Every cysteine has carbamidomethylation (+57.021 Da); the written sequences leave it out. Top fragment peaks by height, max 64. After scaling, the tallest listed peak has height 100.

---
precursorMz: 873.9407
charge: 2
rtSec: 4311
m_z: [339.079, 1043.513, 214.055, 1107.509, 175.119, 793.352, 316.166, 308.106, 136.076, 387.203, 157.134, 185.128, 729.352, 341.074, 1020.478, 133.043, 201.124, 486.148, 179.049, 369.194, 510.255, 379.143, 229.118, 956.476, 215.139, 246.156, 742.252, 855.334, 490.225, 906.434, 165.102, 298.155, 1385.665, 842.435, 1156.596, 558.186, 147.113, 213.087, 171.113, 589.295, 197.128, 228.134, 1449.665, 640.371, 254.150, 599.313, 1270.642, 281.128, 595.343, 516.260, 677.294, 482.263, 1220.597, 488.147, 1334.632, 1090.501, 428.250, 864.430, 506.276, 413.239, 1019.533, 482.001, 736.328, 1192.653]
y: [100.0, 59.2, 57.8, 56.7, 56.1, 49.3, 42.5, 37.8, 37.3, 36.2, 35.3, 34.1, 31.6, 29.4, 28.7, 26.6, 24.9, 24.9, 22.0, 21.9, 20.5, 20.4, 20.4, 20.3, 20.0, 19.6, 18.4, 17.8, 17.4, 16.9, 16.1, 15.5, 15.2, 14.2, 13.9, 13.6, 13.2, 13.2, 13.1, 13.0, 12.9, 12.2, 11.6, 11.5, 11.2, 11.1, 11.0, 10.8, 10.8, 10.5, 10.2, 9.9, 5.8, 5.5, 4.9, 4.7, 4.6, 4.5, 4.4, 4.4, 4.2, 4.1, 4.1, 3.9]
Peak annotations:
ion	m/z
a2	157.134
y1	175.119
b2	185.128
y2	246.156
b4	413.239
LSNL internal	428.250
y4	490.225
b5-NH3	510.255
y5	589.295
b6	640.371
y7-CH4SO	729.352
y6	736.328
y7	793.352
y8-CH4SO	842.435
y8	906.434
y9-CH4SO	956.476
y9	1020.478
y10-CH4SO	1043.513
y10	1107.509
y11-CH4SO	1156.596
y11	1220.597
y12-CH4SO	1270.642
y12	1334.632
y13-CH4SO	1385.665
y13	1449.665
Matches:
  ALLN(deam)NLSNLGM(ox)VDEAR: high, 99%
Elemental formula: C72H123N21O27S
Calculated monoisotopic mass: 1745.8618 Da
Precursor mass error: +2.9 ppm
Backbone bonds with an ion: 13 of 15
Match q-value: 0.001
Observed mass: 1745.867 Da

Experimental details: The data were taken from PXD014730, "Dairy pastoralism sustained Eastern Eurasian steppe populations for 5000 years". Sample conditions: organism: Homo sapiens (ancient); material: dental calculus; extract: demineralized, SP3 protein extraction. Digest: trypsin. MS used: Q Exactive.